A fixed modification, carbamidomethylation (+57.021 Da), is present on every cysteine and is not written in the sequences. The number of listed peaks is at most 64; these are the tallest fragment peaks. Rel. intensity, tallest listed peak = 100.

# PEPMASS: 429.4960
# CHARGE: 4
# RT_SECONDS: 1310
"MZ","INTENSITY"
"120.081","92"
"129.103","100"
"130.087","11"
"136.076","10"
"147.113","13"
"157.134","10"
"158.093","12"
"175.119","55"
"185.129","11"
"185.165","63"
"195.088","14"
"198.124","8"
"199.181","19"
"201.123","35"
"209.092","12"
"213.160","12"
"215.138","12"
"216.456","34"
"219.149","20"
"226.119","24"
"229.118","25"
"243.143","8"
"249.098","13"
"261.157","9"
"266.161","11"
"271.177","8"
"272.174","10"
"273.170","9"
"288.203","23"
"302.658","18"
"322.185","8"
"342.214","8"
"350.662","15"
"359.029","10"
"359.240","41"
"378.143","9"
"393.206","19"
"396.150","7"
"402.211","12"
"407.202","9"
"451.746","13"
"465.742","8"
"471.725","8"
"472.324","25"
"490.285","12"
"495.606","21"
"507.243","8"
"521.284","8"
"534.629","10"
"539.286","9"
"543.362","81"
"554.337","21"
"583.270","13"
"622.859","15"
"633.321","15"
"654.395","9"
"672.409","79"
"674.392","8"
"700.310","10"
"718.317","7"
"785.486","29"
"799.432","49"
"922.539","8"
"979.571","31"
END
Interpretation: LVEEHKGHIEALALR (prob. 99%)
Precursor mass error: +1.3 ppm
Intensity explained: 50%
Cleavages seen: 13 of 14
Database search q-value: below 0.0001
Protein's organism: Echinococcus multilocularis
Measured neutral mass: 1713.955 Da
Stretches of unproven order: none
Annotation: 157.134 internal-AL-CO, 158.093 y1-NH3, 175.119 y1, 185.129 internal-AL, 185.165 a2, 195.088 internal-GH, 201.123 internal-VE-CO, 213.160 b2, 229.118 internal-VE, 266.161 internal-HK, 271.177 y2-NH3, 288.203 y2, 342.214 y3-NH3, 359.240 y3, 378.143 internal-EEH-H2O, 396.150 internal-EEH, 465.742 b8(2+), 472.324 y4, 490.285 y9(2+), 534.629 y14(3+), 543.362 y5, 554.337 y10(2+), 622.859 y11(2+), 654.395 y6-H2O, 672.409 y6, 785.486 y7, 922.539 y8, 979.571 y9

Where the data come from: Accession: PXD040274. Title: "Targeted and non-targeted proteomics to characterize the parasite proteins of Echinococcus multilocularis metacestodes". The analysed material came from Echinococcus multilocularis. The study characterises the proteome of in vitro grown Echinococcus multilocularis metacestodes, comparing vesicle tissue, vesicle fluid and conditioned culture medium, plus vesicle fluid from infected mice, and uses targeted proteomics to follow uptake of HA-tagged antigen B subunits. Sample details: material: metacestode vesicle tissue; method: nanoLC C18, Q Exactive, data-dependent label-free. Digestion of the proteins employed trypsin. Fragmentation method: HCD.